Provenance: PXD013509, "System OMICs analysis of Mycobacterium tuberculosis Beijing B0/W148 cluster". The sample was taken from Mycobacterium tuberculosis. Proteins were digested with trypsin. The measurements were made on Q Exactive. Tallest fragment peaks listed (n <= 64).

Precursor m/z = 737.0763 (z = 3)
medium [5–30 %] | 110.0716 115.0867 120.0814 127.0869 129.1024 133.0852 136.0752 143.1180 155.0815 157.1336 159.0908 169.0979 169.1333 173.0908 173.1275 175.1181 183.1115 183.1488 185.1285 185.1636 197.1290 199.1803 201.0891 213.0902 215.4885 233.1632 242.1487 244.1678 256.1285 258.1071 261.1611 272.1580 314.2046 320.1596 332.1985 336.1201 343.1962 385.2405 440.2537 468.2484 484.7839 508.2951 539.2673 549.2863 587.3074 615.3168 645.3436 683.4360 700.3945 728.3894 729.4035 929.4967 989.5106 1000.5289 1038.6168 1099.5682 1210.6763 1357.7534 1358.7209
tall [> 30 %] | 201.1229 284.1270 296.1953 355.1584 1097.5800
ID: ISLAPGEAIFLPAGNLHAYVR
Certainty: firm
Molecular formula: C103H161N27O27
Calculated monoisotopic mass: 2208.2055 Da
Precursor error: +0.7 ppm
Share of listed intensity explained: 60%
Bonds covered: 11 of 20
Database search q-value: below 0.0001
Labelled peaks: 1097.5800 y10, 296.1953 b3-H2O, 355.1584 internal APGE, 201.1229 b2, 120.0814 imm(F), 1357.7534 y12, 175.1181 y1, 173.1275 a2, 1210.6763 y11, 136.0752 imm(Y), 155.0815 internal PG, 314.2046 b3, 110.0716 imm(H), 258.1071 internal GEA, 185.1285 internal LA, 645.3436 y5, 261.1611 internal IF, 272.1580 internal SLA, 1000.5289 y9, 233.1632 internal IF-CO, 929.4967 y8, 169.0979 internal AP, 508.2951 y4, 157.1336 internal LA-CO, 549.2863 y10^2, 385.2405 b4, 183.1115 b2-H2O, 127.0869 internal PG-CO